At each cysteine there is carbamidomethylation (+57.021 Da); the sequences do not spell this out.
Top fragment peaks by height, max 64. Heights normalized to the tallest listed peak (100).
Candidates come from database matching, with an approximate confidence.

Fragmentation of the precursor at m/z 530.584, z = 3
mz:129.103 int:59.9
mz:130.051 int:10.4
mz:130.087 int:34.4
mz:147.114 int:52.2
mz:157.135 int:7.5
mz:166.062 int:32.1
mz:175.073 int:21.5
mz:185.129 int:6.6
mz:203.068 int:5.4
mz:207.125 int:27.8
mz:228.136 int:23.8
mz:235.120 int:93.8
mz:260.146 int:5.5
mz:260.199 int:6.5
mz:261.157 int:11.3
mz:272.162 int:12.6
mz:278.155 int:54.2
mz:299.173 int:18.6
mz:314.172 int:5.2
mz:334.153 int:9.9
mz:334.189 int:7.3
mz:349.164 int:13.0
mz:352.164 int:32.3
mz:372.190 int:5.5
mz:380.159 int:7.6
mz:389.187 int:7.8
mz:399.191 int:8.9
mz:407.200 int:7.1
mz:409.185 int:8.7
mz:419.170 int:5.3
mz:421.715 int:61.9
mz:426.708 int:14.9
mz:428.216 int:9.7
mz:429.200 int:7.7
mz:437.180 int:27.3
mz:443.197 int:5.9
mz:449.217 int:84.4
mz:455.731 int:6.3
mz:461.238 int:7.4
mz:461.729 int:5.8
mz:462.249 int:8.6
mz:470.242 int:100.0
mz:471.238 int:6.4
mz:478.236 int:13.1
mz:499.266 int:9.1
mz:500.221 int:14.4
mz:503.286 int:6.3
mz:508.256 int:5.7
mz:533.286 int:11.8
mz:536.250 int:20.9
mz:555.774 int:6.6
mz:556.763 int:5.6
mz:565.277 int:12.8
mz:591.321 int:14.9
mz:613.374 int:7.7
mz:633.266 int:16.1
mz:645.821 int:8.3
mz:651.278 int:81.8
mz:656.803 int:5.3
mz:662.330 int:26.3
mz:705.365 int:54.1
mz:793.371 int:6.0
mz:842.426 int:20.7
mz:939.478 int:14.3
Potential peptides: {"DSPHVDPHNLAEMK": "99%"}
Mods: none
Chemical formula: C67H104N20O23S
Bond coverage: 12 of 13
Protein: WD repeat-containing protein 26 (LOC113497806, A0A7E5VZ16)
Protein positions: 101-114
Protein's organism: Trichoplusia ni
Ions assigned:
mz:129.103 int:59.9 "y1-H2O"
mz:130.051 int:10.4 "n/a"
mz:130.087 int:34.4 "y1-NH3"
mz:147.114 int:52.2 "y1"
mz:157.135 int:7.5 "internal LA-CO"
mz:166.062 int:32.1 "n/a"
mz:175.073 int:21.5 "a2"
mz:185.129 int:6.6 "internal LA"
mz:203.068 int:5.4 "b2"
mz:207.125 int:27.8 "internal PH-CO"
mz:228.136 int:23.8 "internal NL"
mz:235.120 int:93.8 "internal PH"
mz:260.146 int:5.5 "y2-H2O"
mz:260.199 int:6.5 "n/a"
mz:261.157 int:11.3 "n/a"
mz:272.162 int:12.6 "n/a"
mz:278.155 int:54.2 "y2"
mz:299.173 int:18.6 "internal NLA"
mz:314.172 int:5.2 "internal LAE"
mz:334.153 int:9.9 "n/a"
mz:334.189 int:7.3 "internal PHV"
mz:349.164 int:13.0 "internal PHN"
mz:352.164 int:32.3 "internal HVD"
mz:372.190 int:5.5 "n/a"
mz:380.159 int:7.6 "n/a"
mz:389.187 int:7.8 "y3-H2O"
mz:399.191 int:8.9 "n/a"
mz:407.200 int:7.1 "y3"
mz:409.185 int:8.7 "a4"
mz:419.170 int:5.3 "b4-H2O"
mz:421.715 int:61.9 "y7^2"
mz:426.708 int:14.9 "n/a"
mz:428.216 int:9.7 "internal NLAE"
mz:429.200 int:7.7 "n/a"
mz:437.180 int:27.3 "b4"
mz:443.197 int:5.9 "b8^2"
mz:449.217 int:84.4 "internal PHVD"
mz:455.731 int:6.3 "n/a"
mz:461.238 int:7.4 "y8-H2O^2"
mz:461.729 int:5.8 "y8-NH3^2"
mz:462.249 int:8.6 "internal PHNL"
mz:470.242 int:100.0 "y8^2"
mz:471.238 int:6.4 "n/a"
mz:478.236 int:13.1 "y4"
mz:499.266 int:9.1 "n/a"
mz:500.221 int:14.4 "b9^2"
mz:503.286 int:6.3 "n/a"
mz:508.256 int:5.7 "a5"
mz:533.286 int:11.8 "internal PHNLA"
mz:536.250 int:20.9 "b5"
mz:555.774 int:6.6 "n/a"
mz:556.763 int:5.6 "b10^2"
mz:565.277 int:12.8 "n/a"
mz:591.321 int:14.9 "y5"
mz:613.374 int:7.7 "n/a"
mz:633.266 int:16.1 "b6-H2O"
mz:645.821 int:8.3 "y11^2"
mz:651.278 int:81.8 "b6"
mz:656.803 int:5.3 "b12^2"
mz:662.330 int:26.3 "internal PHNLAE"
mz:705.365 int:54.1 "y6"
mz:793.371 int:6.0 "n/a"
mz:842.426 int:20.7 "y7"
mz:939.478 int:14.3 "y8"

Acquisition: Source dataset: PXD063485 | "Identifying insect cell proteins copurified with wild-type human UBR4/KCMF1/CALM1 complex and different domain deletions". Source organism: Trichoplusia ni. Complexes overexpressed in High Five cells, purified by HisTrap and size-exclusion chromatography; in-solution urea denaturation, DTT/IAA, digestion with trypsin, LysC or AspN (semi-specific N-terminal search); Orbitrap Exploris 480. The sample: strain: High Five cells; material: purified recombinant human UBR4/KCMF1/CALM1 complex with copurified insect proteins; extract: HisTrap affinity and size-exclusion purification. The proteins were cleaved with trypsin. Acquired on Orbitrap Exploris 480 with HCD.